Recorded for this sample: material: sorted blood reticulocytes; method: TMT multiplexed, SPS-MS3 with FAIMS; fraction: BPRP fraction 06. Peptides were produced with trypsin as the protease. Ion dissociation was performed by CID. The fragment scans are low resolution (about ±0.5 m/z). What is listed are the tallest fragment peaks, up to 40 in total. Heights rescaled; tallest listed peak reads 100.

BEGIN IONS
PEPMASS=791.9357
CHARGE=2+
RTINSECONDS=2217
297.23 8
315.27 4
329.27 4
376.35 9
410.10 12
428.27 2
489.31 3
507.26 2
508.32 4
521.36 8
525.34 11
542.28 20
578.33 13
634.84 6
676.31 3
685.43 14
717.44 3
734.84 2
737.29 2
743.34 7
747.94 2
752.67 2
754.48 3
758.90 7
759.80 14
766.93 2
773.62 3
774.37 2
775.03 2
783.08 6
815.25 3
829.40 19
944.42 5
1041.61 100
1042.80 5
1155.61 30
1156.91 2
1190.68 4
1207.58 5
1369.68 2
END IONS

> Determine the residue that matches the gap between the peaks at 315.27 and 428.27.
The two peaks differ by 113.00; this matches leucine or isoleucine (L/I), residue mass 113.08.

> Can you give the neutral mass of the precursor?
In daltons, 1581.857, from (m/z − 1.00728) × 2.

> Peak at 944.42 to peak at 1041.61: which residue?
The distance between the peaks is 97.19, which fits the residue mass of proline (P), 97.05.

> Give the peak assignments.
1041.61 = y7, 1155.61 = y8, 542.28 = b5, 829.40 = y5, 685.43 = y10²⁺, 578.33 = y8²⁺, 410.10 = b4-H2O, 525.34 = b5-NH3, 376.35 = y1, 521.36 = y7²⁺, 297.23 = b3-H2O, 634.84 = y9²⁺, 783.08 = precursor-H2O²⁺, 1207.58 = b11, 944.42 = y6, 1042.80 = y7+i, 1190.68 = b11-NH3, 315.27 = b3, 489.31 = y2, 754.48 = b7, 428.27 = b4, 737.29 = b7-NH3

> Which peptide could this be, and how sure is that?
NVTLNPDPNEIK[+229.1629], confident

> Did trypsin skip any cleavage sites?
Zero.